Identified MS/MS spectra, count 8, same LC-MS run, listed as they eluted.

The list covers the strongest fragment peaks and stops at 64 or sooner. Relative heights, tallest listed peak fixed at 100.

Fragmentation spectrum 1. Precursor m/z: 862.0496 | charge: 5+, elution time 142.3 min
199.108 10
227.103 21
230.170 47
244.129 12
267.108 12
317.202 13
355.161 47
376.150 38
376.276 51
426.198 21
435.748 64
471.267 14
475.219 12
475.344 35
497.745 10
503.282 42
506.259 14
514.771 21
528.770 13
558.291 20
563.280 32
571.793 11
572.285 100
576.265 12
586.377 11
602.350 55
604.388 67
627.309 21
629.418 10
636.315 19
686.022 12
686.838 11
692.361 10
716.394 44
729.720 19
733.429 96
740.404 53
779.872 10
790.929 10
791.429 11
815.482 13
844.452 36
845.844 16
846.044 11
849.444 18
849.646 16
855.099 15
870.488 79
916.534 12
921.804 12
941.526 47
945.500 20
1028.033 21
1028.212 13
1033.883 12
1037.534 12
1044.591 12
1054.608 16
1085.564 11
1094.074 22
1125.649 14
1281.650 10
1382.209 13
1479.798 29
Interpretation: [+229.1629]-SWVNQM[+15.9949]ESQTGEASK[+229.1629]LPYDVTPEQALAHEEVK[+229.1629] via the M+1 peak
Probability correct: 90%
Fragment ions:
199.108 10 internal TP
227.103 21 internal PE
230.170 47 tag ion
244.129 12 n/a
267.108 12 internal HE
317.202 13 b1+
355.161 47 internal PEQ
376.150 38 internal PYD
376.276 51 y1+
426.198 21 internal PEQA
435.748 64 y5++
471.267 14 y6++
475.219 12 internal PYDV
475.344 35 y2+
497.745 10 n/a
503.282 42 b2+
506.259 14 n/a
514.771 21 n/a
528.770 13 n/a
558.291 20 n/a
563.280 32 n/a
571.793 11 n/a
572.285 100 n/a
576.265 12 internal PYDVT
586.377 11 y3-H2O+
602.350 55 b3+
604.388 67 y3+
627.309 21 n/a
629.418 10 internal ASK[+229.1629]L
636.315 19 n/a
686.022 12 n/a
686.838 11 n/a
692.361 10 n/a
716.394 44 b4+
729.720 19 n/a
733.429 96 y4+
740.404 53 y11++
779.872 10 n/a
790.929 10 y12++
791.429 11 y12++ isotope
815.482 13 n/a
844.452 36 b5+
845.844 16 n/a
846.044 11 n/a
849.444 18 n/a
849.646 16 n/a
855.099 15 n/a
870.488 79 y5+
916.534 12 n/a
921.804 12 n/a
941.526 47 y6+
945.500 20 n/a
1028.033 21 y16++
1028.212 13 n/a
1033.883 12 n/a
1037.534 12 n/a
1044.591 12 n/a
1054.608 16 y7+
1085.564 11 n/a
1094.074 22 n/a
1125.649 14 y8+
1281.650 10 n/a
1382.209 13 n/a
1479.798 29 y11+

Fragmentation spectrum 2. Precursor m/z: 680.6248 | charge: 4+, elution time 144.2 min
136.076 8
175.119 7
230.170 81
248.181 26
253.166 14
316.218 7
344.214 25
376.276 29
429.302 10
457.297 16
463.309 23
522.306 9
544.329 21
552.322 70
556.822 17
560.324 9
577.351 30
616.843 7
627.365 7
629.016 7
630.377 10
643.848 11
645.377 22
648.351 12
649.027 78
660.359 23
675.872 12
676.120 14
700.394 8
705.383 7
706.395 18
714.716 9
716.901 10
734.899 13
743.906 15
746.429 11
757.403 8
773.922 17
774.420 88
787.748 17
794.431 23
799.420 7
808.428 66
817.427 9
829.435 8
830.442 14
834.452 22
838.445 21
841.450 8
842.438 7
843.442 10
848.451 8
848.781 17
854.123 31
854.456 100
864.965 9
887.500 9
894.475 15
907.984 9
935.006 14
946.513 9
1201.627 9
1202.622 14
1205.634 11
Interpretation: [+229.1629]-NLSTEIRENLSELRQENSK[+229.1629] via the M+1 peak
Probability correct: 99%
Fragment ions:
136.076 8 n/a
175.119 7 n/a
230.170 81 tag ion
248.181 26 n/a
253.166 14 n/a
316.218 7 a1+
344.214 25 b1+
376.276 29 y1+
429.302 10 a2+
457.297 16 b2+
463.309 23 y2+
522.306 9 b7++
544.329 21 b3+
552.322 70 y7++
556.822 17 n/a
560.324 9 y3-NH3+
577.351 30 y3+
616.843 7 y8++
627.365 7 b4-H2O+
629.016 7 b14+++
630.377 10 n/a
643.848 11 b9++
645.377 22 b4+
648.351 12 n/a
649.027 78 y14+++
660.359 23 y9++
675.872 12 precursor-H2O++++
676.120 14 precursor-NH3++++
700.394 8 b10++
705.383 7 n/a
706.395 18 y4+
714.716 9 b16+++
716.901 10 y10++
734.899 13 b11-H2O++
743.906 15 b11++
746.429 11 a5+
757.403 8 n/a
773.922 17 y11++
774.420 88 b5+
787.748 17 n/a
794.431 23 n/a
799.420 7 b12-H2O++
808.428 66 b12++
817.427 9 y5-NH3+
829.435 8 y12-H2O++
830.442 14 n/a
834.452 22 y5+
838.445 21 y12++
841.450 8 n/a
842.438 7 n/a
843.442 10 n/a
848.451 8 n/a
848.781 17 n/a
854.123 31 n/a
854.456 100 n/a
864.965 9 b13++
887.500 9 b6+
894.475 15 n/a
907.984 9 y13-NH3++
935.006 14 n/a
946.513 9 n/a
1201.627 9 n/a
1202.622 14 n/a
1205.634 11 n/a

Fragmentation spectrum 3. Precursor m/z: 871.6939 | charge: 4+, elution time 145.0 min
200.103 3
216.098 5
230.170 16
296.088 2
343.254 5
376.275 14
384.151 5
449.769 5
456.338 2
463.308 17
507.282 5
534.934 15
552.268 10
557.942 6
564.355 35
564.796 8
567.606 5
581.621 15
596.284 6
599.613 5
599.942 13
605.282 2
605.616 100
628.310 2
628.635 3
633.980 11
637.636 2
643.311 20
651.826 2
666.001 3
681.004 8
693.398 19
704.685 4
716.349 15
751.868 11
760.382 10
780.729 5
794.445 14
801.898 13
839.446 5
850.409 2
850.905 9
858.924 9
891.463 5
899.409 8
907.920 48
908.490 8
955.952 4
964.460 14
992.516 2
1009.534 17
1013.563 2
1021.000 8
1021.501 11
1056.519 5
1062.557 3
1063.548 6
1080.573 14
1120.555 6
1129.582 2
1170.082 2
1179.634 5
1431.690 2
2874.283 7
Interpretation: [+229.1629]-ILGRNDDDSSEAM[+15.9949]NDILAQVATNTETSK[+229.1629] via the M+1 peak
Probability correct: 85%
Fragment ions:
200.103 3 n/a
216.098 5 n/a
230.170 16 tag ion
296.088 2 n/a
343.254 5 b1+
376.275 14 y1+
384.151 5 n/a
449.769 5 b6++
456.338 2 b2+
463.308 17 y2+
507.282 5 b7++
534.934 15 n/a
552.268 10 n/a
557.942 6 n/a
564.355 35 y3+
564.796 8 b8++
567.606 5 n/a
581.621 15 n/a
596.284 6 n/a
599.613 5 n/a
599.942 13 n/a
605.282 2 n/a
605.616 100 n/a
628.310 2 n/a
628.635 3 n/a
633.980 11 n/a
637.636 2 n/a
643.311 20 b10-NH3++
651.826 2 b10++
666.001 3 n/a
681.004 8 n/a
693.398 19 y4+
704.685 4 n/a
716.349 15 b11++
751.868 11 b12++
760.382 10 n/a
780.729 5 n/a
794.445 14 y5+
801.898 13 n/a
839.446 5 n/a
850.409 2 n/a
850.905 9 n/a
858.924 9 n/a
891.463 5 y6-NH3+
899.409 8 n/a
907.920 48 n/a
908.490 8 y6+
955.952 4 n/a
964.460 14 n/a
992.516 2 y7-NH3+
1009.534 17 y7+
1013.563 2 b7+
1021.000 8 n/a
1021.501 11 n/a
1056.519 5 n/a
1062.557 3 y8-H2O+
1063.548 6 y8-NH3+
1080.573 14 y8+
1120.555 6 n/a
1129.582 2 n/a
1170.082 2 n/a
1179.634 5 y9+
1431.690 2 b11+
2874.283 7 n/a

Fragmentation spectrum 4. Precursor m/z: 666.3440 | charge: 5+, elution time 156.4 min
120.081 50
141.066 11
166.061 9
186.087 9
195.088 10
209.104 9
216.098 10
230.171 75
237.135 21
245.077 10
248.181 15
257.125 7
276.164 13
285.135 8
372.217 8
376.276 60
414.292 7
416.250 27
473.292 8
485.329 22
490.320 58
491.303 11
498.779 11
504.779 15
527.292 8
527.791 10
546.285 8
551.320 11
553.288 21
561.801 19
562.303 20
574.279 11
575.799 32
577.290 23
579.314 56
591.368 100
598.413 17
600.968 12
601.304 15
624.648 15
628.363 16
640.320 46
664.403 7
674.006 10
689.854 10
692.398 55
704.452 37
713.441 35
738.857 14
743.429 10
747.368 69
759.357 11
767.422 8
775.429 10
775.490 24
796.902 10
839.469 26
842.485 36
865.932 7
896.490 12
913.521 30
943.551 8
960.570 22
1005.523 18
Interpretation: [+229.1629]-WYLFGM[+15.9949]GNEVDVHAAFFHGQALTNK[+229.1629] via the M+1 peak
Probability correct: 95%
Fragment ions:
120.081 50 imm. F
141.066 11 n/a
166.061 9 n/a
186.087 9 internal GQ
195.088 10 internal HG
209.104 9 internal HA
216.098 10 internal TN
230.171 75 tag ion
237.135 21 internal VH
245.077 10 n/a
248.181 15 n/a
257.125 7 internal GQA
276.164 13 n/a
285.135 8 internal FH
372.217 8 n/a
376.276 60 y1+
414.292 7 n/a
416.250 27 b1+
473.292 8 y2-NH3+
485.329 22 n/a
490.320 58 y2+
491.303 11 n/a
498.779 11 n/a
504.779 15 n/a
527.292 8 n/a
527.791 10 n/a
546.285 8 n/a
551.320 11 a2+
553.288 21 n/a
561.801 19 n/a
562.303 20 n/a
574.279 11 n/a
575.799 32 n/a
577.290 23 n/a
579.314 56 b2+
591.368 100 y3+
598.413 17 n/a
600.968 12 n/a
601.304 15 n/a
624.648 15 n/a
628.363 16 n/a
640.320 46 n/a
664.403 7 a3+
674.006 10 n/a
689.854 10 n/a
692.398 55 b3+
704.452 37 y4+
713.441 35 n/a
738.857 14 n/a
743.429 10 n/a
747.368 69 n/a
759.357 11 n/a
767.422 8 y12++
775.429 10 n/a
775.490 24 y5+
796.902 10 n/a
839.469 26 b4+
842.485 36 n/a
865.932 7 n/a
896.490 12 b5+
913.521 30 n/a
943.551 8 y7-NH3+
960.570 22 y7+
1005.523 18 n/a

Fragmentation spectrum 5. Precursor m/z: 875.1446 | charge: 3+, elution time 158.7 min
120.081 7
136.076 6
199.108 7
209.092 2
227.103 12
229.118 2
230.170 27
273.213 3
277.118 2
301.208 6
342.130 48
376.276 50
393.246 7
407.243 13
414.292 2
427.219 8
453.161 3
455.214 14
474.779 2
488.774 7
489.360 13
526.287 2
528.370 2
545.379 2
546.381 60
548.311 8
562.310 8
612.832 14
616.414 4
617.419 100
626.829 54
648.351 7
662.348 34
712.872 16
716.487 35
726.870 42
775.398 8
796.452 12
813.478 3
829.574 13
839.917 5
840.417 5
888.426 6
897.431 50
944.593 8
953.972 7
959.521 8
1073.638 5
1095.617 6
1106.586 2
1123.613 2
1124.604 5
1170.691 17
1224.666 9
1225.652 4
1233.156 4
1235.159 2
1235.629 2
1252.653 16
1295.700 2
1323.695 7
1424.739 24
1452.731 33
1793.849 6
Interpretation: [+229.1629]-ALRNEYFEAEPEDLVAGIK[+229.1629] via the M+1 peak
Probability correct: 99%
Fragment ions:
120.081 7 imm. F
136.076 6 imm. Y
199.108 7 internal EP-CO
209.092 2 internal EP-H2O
227.103 12 internal EP
229.118 2 internal DL
230.170 27 tag ion
273.213 3 a1+
277.118 2 internal FE
301.208 6 b1+
342.130 48 internal PED
376.276 50 y1+
393.246 7 n/a
407.243 13 b5++
414.292 2 b2+
427.219 8 n/a
453.161 3 n/a
455.214 14 internal PEDL
474.779 2 n/a
488.774 7 b6++
489.360 13 y2+
526.287 2 n/a
528.370 2 y3-H2O+
545.379 2 n/a
546.381 60 y3+
548.311 8 n/a
562.310 8 b7++
612.832 14 n/a
616.414 4 n/a
617.419 100 y4+
626.829 54 b8++
648.351 7 n/a
662.348 34 b9++
712.872 16 n/a
716.487 35 y5+
726.870 42 b10++
775.398 8 b11++
796.452 12 b5-NH3+
813.478 3 b5+
829.574 13 y6+
839.917 5 b12++
840.417 5 b12++ isotope
888.426 6 b13-H2O++
897.431 50 b13++
944.593 8 y7+
953.972 7 b14++
959.521 8 b6-NH3+
1073.638 5 y8+
1095.617 6 a7+
1106.586 2 b7-NH3+
1123.613 2 b7+
1124.604 5 n/a
1170.691 17 y9+
1224.666 9 n/a
1225.652 4 n/a
1233.156 4 n/a
1235.159 2 n/a
1235.629 2 b8-NH3+
1252.653 16 b8+
1295.700 2 a9+
1323.695 7 b9+
1424.739 24 a10+
1452.731 33 b10+
1793.849 6 b13+

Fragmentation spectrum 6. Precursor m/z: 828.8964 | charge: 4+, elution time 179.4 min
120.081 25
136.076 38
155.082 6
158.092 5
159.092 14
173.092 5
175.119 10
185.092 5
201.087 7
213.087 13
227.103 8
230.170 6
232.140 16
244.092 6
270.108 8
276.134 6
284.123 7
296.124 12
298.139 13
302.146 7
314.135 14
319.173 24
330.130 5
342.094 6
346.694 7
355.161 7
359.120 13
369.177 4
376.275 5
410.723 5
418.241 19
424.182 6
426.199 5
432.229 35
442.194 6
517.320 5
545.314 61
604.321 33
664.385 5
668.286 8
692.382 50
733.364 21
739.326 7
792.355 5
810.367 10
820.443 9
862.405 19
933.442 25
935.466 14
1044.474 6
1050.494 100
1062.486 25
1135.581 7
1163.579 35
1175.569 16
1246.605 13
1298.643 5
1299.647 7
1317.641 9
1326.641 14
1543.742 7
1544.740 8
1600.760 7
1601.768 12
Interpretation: [+229.1629]-SDLFQDDLYPDTAGPEAALEAEEWVSGR via the M+2 peak
Probability correct: 99%
Fragment ions:
120.081 25 imm. F
136.076 38 imm. Y
155.082 6 internal GP
158.092 5 y1-NH3+
159.092 14 imm. W
173.092 5 internal TA
175.119 10 y1+
185.092 5 internal PD-CO
201.087 7 internal EA
213.087 13 internal PD
227.103 8 internal PE
230.170 6 tag ion
232.140 16 y2+
244.092 6 internal QD
270.108 8 n/a
276.134 6 internal FQ
284.123 7 internal GPE
296.124 12 internal PDT-H2O
298.139 13 internal PEA
302.146 7 y3-NH3+
314.135 14 internal PDT
319.173 24 y3+
330.130 5 internal EAE
342.094 6 n/a
346.694 7 n/a
355.161 7 internal AGPE
359.120 13 internal QDD
369.177 4 internal PEAA
376.275 5 n/a
410.723 5 n/a
418.241 19 y4+
424.182 6 n/a
426.199 5 n/a
432.229 35 b2+
442.194 6 internal PDTAG
517.320 5 a3+
545.314 61 b3+
604.321 33 y5+
664.385 5 a4+
668.286 8 n/a
692.382 50 b4+
733.364 21 y6+
739.326 7 n/a
792.355 5 n/a
810.367 10 n/a
820.443 9 b5+
862.405 19 y7+
933.442 25 y8+
935.466 14 b6+
1044.474 6 y9-H2O+
1050.494 100 b7+
1062.486 25 y9+
1135.581 7 a8+
1163.579 35 b8+
1175.569 16 y10+
1246.605 13 y11+
1298.643 5 a9+
1299.647 7 a9+ isotope
1317.641 9 y12+
1326.641 14 b9+
1543.742 7 y14+
1544.740 8 y14+ isotope
1600.760 7 y15+
1601.768 12 y15+ isotope

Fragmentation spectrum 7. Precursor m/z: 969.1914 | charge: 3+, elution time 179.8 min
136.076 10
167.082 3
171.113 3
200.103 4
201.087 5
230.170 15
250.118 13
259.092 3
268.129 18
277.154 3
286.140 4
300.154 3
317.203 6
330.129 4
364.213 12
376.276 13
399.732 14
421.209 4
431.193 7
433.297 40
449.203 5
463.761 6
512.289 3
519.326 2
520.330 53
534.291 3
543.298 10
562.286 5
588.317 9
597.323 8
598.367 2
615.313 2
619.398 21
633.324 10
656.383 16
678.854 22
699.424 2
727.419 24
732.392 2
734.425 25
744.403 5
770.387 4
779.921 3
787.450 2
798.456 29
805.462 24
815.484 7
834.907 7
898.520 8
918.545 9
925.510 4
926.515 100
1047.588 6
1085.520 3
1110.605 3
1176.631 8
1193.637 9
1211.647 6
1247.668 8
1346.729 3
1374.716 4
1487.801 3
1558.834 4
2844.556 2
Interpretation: [+229.1629]-SPELAAQPSTYLAVAEELADVSGK[+229.1629] via the M+1 peak
Probability correct: 99%
Fragment ions:
136.076 10 imm. Y
167.082 3 n/a
171.113 3 internal AV
200.103 4 internal AQ
201.087 5 internal AE
230.170 15 tag ion
250.118 13 n/a
259.092 3 internal EE
268.129 18 internal PST-H2O
277.154 3 internal YL
286.140 4 internal PST
300.154 3 internal VAE
317.203 6 b1+
330.129 4 internal AEE
364.213 12 n/a
376.276 13 y1+
399.732 14 n/a
421.209 4 n/a
431.193 7 n/a
433.297 40 y2+
449.203 5 internal PSTY
463.761 6 n/a
512.289 3 n/a
519.326 2 n/a
520.330 53 y3+
534.291 3 n/a
543.298 10 b3+
562.286 5 internal PSTYL
588.317 9 n/a
597.323 8 n/a
598.367 2 n/a
615.313 2 n/a
619.398 21 y4+
633.324 10 internal PSTYLA
656.383 16 b4+
678.854 22 n/a
699.424 2 a5+
727.419 24 b5+
732.392 2 n/a
734.425 25 y5+
744.403 5 n/a
770.387 4 n/a
779.921 3 n/a
787.450 2 y6-H2O+
798.456 29 b6+
805.462 24 y6+
815.484 7 n/a
834.907 7 n/a
898.520 8 a7+
918.545 9 y7+
925.510 4 n/a
926.515 100 b7+
1047.588 6 y8+
1085.520 3 n/a
1110.605 3 b9+
1176.631 8 y9+
1193.637 9 b10-H2O+
1211.647 6 b10+
1247.668 8 y10+
1346.729 3 y11+
1374.716 4 b11+
1487.801 3 b12+
1558.834 4 b13+
2844.556 2 n/a

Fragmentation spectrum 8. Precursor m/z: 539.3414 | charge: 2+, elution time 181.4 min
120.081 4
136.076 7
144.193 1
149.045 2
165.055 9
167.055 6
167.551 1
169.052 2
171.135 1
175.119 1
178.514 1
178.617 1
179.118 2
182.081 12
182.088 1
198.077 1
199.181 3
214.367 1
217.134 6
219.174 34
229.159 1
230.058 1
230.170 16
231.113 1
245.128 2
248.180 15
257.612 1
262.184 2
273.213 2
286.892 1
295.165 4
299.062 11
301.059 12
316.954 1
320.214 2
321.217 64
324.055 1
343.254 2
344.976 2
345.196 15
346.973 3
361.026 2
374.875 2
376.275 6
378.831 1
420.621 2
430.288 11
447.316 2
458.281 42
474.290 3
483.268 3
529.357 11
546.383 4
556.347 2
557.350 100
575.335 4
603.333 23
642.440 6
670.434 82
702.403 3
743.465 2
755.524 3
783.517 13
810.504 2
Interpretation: [+229.1629]-DLVILLY
Probability correct: 95%
Fragment ions:
120.081 4 n/a
136.076 7 imm. Y
144.193 1 n/a
149.045 2 n/a
165.055 9 n/a
167.055 6 n/a
167.551 1 n/a
169.052 2 n/a
171.135 1 n/a
175.119 1 n/a
178.514 1 n/a
178.617 1 n/a
179.118 2 n/a
182.081 12 y1+
182.088 1 n/a
198.077 1 n/a
199.181 3 n/a
214.367 1 n/a
217.134 6 n/a
219.174 34 n/a
229.159 1 n/a
230.058 1 n/a
230.170 16 tag ion
231.113 1 n/a
245.128 2 n/a
248.180 15 n/a
257.612 1 n/a
262.184 2 n/a
273.213 2 n/a
286.892 1 n/a
295.165 4 y2+
299.062 11 n/a
301.059 12 n/a
316.954 1 n/a
320.214 2 n/a
321.217 64 n/a
324.055 1 n/a
343.254 2 n/a
344.976 2 n/a
345.196 15 b1+
346.973 3 n/a
361.026 2 n/a
374.875 2 n/a
376.275 6 n/a
378.831 1 n/a
420.621 2 n/a
430.288 11 a2+
447.316 2 n/a
458.281 42 b2+
474.290 3 n/a
483.268 3 n/a
529.357 11 a3+
546.383 4 n/a
556.347 2 n/a
557.350 100 b3+
575.335 4 n/a
603.333 23 n/a
642.440 6 a4+
670.434 82 b4+
702.403 3 n/a
743.465 2 n/a
755.524 3 a5+
783.517 13 b5+
810.504 2 n/a

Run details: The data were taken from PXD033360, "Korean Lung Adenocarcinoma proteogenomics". The sample was taken from Homo sapiens. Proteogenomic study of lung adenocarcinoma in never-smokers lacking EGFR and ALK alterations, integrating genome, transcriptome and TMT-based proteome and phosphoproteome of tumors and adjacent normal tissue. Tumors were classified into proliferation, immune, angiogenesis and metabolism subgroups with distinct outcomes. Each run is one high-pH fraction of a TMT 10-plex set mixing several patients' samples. Conditions of this sample: material: lung tissue; clinical group: never-smoker lung adenocarcinoma without EGFR or ALK alteration; extract: tryptic peptides, high-pH reversed-phase fraction, global proteome; fraction: 11. Proteolytic enzyme: trypsin. Acquisition: HCD on Q Exactive.